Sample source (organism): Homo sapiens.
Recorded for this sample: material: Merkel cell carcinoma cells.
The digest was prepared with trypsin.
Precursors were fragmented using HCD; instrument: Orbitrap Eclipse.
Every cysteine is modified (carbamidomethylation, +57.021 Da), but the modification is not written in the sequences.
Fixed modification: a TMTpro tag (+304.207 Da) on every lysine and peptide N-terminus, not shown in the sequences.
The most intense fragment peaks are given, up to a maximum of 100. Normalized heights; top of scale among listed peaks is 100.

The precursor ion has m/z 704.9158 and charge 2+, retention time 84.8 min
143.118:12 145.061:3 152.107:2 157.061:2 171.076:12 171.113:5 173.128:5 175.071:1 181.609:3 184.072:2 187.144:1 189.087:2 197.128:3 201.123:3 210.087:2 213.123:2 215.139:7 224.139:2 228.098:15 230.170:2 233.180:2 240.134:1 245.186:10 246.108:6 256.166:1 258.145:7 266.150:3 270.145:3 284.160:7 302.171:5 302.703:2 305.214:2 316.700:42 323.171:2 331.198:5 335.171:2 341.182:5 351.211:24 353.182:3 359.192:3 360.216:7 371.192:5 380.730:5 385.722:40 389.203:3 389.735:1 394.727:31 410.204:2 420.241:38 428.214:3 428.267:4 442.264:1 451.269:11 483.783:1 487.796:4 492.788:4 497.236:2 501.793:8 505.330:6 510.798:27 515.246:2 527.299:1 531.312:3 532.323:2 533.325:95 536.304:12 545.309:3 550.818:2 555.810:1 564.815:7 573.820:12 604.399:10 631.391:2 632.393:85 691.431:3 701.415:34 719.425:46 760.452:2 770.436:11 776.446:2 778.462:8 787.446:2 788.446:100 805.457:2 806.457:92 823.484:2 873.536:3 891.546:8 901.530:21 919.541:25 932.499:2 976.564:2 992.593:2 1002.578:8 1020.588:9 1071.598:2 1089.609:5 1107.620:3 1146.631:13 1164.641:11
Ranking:
#1 DLVSSLTSGLL 99%
Calculated monoisotopic mass: 1407.8146 Da
Share of listed intensity explained: 68%
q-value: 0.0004
Observed mass: 1407.817 Da
Order not shown by the fragments: none
Ion assignments:
* 245.186 = y_2
* 420.241 = b_1
* 533.325 = b_2
* 632.393 = b_3
* 719.425 = b_4
* 806.457 = b_5
* 919.541 = b_6
* 1020.588 = b_7
* 1107.620 = b_8
* 1164.641 = b_9
* 701.415 = b_4-H2O
* 788.446 = b_5-H2O
* 901.530 = b_6-H2O
* 1002.578 = b_7-H2O
* 1089.609 = b_8-H2O
* 1146.631 = b_9-H2O
* 505.330 = a_2
* 604.399 = a_3
* 691.431 = a_4
* 778.462 = a_5
* 891.546 = a_6
* 992.593 = a_7
* 143.118 = int(GL-CO)
* 145.061 = int(SG)
* 157.061 = int(SS-H2O)
* 171.076 = int(TS-H2O)
* 171.113 = int(GL)
* 173.128 = int(SL-CO)
* 175.071 = int(SS)
* 187.144 = int(LT-CO)
* 189.087 = int(TS)
* 197.128 = int(LT-H2O)
* 201.123 = int(SL)
* 215.139 = int(LT)
* 228.098 = int(TSG-H2O)
* 240.134 = int(SGL-H2O)
* 246.108 = int(TSG)
* 258.145 = int(SGL)
* 284.160 = int(SLT-H2O)
* 302.171 = int(SLT)
* 359.192 = int(LTSG)
* 389.203 = int(SSLT)
* 305.214 = cleaved tag